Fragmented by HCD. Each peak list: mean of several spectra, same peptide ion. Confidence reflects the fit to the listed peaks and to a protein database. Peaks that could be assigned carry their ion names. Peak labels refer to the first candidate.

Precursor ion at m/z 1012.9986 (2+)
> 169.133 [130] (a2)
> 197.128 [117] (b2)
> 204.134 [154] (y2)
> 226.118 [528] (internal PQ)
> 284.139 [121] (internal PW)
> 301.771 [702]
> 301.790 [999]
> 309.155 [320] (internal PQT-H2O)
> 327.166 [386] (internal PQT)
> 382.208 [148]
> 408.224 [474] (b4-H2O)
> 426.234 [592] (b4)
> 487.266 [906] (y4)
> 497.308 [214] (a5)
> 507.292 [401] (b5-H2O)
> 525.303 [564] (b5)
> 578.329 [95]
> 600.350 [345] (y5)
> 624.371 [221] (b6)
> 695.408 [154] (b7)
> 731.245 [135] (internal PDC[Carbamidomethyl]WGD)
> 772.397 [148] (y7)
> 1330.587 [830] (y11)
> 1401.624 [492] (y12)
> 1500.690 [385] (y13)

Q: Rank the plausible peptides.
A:
1. VPQTVVAPDC[Carbamidomethyl]WGDLPWGK | 99%